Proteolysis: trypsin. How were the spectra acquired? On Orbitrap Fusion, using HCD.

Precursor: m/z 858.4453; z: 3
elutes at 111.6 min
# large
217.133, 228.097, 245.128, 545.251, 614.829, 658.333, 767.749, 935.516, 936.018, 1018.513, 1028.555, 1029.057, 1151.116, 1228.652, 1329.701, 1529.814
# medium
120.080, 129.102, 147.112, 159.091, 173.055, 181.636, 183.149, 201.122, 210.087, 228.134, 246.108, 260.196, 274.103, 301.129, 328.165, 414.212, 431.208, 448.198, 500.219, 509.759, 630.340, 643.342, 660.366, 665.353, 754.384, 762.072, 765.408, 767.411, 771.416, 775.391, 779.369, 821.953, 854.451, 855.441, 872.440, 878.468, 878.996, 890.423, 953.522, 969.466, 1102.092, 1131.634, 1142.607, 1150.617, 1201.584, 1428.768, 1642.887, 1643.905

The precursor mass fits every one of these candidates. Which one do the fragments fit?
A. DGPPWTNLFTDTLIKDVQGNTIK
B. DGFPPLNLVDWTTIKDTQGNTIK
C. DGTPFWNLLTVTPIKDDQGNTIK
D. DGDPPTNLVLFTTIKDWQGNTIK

Choice C (DGTPFWNLLTVTPIKDDQGNTIK). In terms of matched b and y ions, the counts are 4 for A, 6 for B, 22 for C and 4 for D.

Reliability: 99%
Annotation: y11 at 1228.652; internal PF-CO at 217.133; y18²⁺ 13C at 1029.057; internal PF at 245.128; y12 at 1329.701; y20²⁺ 13C at 1151.116; y18²⁺ at 1028.555; y17²⁺ 13C at 936.018; y20³⁺ 13C at 767.749; y11²⁺ at 614.829; internal PFWNL at 658.333; y14 at 1529.814; y17²⁺ at 935.516; internal PFWN at 545.251; y9 at 1018.513; y8 at 890.423; y15²⁺ at 821.953; b3 at 274.103; immonium W at 159.091; y14²⁺ at 765.408; y6 at 660.366; y12²⁺ at 665.353; y1-H2O at 129.102; internal WN at 301.129; b2 at 173.055; internal PFW at 431.208; y19²⁺ at 1102.092; y20²⁺ at 1150.617; a3 at 246.108; immonium F at 120.080; y13 at 1428.768; internal WNL at 414.212; y7 at 775.391; y20³⁺ at 767.411; y1 at 147.112; internal PFWNLL at 771.416; y9²⁺ at 509.759; internal NL at 228.134; y15 at 1642.887; internal TV at 201.122; y6-NH3 at 643.342; y2 at 260.196; internal FWN at 448.198